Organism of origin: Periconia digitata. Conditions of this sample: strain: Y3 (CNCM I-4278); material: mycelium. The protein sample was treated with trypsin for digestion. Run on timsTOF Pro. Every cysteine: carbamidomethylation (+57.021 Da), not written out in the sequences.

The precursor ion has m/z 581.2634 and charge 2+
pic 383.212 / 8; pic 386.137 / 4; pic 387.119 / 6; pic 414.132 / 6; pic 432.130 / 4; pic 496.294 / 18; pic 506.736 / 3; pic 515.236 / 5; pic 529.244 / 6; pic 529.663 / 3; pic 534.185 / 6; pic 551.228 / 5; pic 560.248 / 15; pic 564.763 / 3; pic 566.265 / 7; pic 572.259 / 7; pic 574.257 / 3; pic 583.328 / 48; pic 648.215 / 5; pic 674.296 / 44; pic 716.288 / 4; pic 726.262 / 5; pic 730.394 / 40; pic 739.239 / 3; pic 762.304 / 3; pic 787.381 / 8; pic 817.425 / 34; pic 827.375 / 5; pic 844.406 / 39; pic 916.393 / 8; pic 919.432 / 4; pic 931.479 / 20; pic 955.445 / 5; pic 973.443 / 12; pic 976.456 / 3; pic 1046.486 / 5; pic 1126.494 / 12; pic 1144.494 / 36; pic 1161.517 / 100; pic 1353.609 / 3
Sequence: DDNSFSIHAR (firm)
Modifications: none; Elemental formula: C48H72N16O18; Precursor error: -7.6 ppm; Backbone bonds with an ion: 7 of 9; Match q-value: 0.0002; Organism: Periconia digitata; Observed mass: 1160.512 Da
Ions assigned:
ion	m/z
y3+	383.212
b4+	432.130
y4+	496.294
y9-NH3++	515.236
precursor-H2O++	572.259
y5+	583.328
b6-H2O+	648.215
y6+	730.394
y7+	817.425
y8+	931.479
y9+	1046.486
precursor+	1161.517
Likely interfering peptide: GMEGLNGCAPR, charge 2, m/z 581.26; its peaks: y6+ 674.296, y7+ 787.381, y8+ 844.406, y9+ 973.443